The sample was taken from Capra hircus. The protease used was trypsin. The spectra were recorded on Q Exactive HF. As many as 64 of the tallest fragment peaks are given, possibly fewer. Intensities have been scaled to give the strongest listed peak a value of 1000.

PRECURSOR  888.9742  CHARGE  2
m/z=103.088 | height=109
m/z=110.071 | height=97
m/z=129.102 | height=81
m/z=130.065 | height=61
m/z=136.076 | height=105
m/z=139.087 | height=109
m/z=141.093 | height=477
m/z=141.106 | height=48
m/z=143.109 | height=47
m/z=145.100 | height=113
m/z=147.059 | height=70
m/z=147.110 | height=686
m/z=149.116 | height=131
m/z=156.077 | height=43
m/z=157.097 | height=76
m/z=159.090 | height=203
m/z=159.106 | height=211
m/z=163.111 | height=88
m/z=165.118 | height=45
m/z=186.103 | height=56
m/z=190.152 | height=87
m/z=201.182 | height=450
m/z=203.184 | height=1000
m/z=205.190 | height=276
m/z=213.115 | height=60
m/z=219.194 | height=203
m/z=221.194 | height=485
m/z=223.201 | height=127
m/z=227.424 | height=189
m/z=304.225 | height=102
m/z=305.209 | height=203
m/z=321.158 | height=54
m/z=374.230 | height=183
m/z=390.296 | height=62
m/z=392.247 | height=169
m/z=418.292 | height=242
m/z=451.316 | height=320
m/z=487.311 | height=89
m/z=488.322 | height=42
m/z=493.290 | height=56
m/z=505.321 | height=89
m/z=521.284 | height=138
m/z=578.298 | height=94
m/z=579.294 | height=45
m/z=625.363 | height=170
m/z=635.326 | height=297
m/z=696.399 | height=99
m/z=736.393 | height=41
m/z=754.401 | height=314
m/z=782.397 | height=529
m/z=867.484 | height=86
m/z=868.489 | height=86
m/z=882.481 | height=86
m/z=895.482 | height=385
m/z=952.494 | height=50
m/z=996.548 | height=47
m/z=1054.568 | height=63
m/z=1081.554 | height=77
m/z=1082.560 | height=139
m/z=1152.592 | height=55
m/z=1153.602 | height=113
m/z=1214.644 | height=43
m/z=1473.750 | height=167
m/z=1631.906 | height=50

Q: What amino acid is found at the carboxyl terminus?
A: Lysine, i.e. K.

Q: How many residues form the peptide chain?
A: 10 residues in total.

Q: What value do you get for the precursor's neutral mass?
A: It comes to 1775.934 Da, via (m/z − 1.00728) × 2.

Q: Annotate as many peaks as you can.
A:
  451.32 y1
  625.36 y2
  696.40 y3
  882.48 y4
  392.25 b1
  521.28 b2
  578.30 b3
  635.33 b4
  782.40 b5
  895.48 b6
  1081.55 b7
  1152.59 b8
  493.29 a2
  754.40 a5
  867.48 a6
  159.09 W immonium
  305.21 cleaved tag
  868.49 a6 isotope

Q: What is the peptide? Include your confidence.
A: [iTRAQ8plex]-SEGGFIWAC[Propionamide]K[iTRAQ8plex] [90%]

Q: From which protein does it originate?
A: Isocitrate dehydrogenase [NADP] (IDH1, A0A452F4R6), residues 261 to 270 (shared; other genes: 1).

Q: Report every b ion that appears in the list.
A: b1, b2, b3, b4, b5, b6, b7 and b8.

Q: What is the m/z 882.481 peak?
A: Identity of m/z 882.481: y4 - the last 4 residues (WACK), charge 1+.